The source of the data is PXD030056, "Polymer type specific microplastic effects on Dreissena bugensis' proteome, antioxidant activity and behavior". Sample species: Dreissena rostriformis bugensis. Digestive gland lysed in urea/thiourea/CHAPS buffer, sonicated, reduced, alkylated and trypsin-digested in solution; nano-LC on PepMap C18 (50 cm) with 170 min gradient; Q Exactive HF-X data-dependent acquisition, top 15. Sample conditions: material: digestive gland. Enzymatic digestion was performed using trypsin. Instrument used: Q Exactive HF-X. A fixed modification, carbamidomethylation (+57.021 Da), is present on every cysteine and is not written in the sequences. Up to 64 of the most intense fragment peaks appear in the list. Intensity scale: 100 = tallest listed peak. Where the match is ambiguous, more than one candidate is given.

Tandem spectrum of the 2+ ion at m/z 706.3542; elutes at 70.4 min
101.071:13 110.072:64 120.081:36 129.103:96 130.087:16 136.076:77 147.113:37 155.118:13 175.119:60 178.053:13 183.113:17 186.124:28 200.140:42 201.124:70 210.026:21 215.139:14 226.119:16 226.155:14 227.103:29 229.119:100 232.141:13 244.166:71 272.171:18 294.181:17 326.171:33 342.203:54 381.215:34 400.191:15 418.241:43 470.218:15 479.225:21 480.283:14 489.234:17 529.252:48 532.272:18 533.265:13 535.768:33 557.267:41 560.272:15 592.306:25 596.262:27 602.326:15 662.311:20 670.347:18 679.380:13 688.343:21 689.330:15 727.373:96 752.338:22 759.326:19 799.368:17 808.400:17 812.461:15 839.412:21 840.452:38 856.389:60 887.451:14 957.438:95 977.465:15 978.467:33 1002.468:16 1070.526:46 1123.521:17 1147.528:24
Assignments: 175.119 is y1 +R, 418.241 is y4 +GSV, 533.265 is y5 +D, 662.311 is y6 +E, 799.368 is y7 +H, 400.191 is y7^2+, 856.389 is y8 +G, 957.438 is y9 +T, 479.225 is y9^2+, 1070.526 is y10 +L, 535.768 is y10^2+, 592.306 is y11^2+ +L, 229.119 is b2 +DL, 342.203 is b3 +L, 470.218 is y9-H2O^2+, 201.124 is a2, 110.072 is Imm-H
Leading candidate: DLLLTGHEDGSVR - 0.90
Formula: C59H98N18O22
Calculated mass: 1410.7103 Da
Backbone bonds with an ion: 9 of 12
Observed mass: 1410.694 Da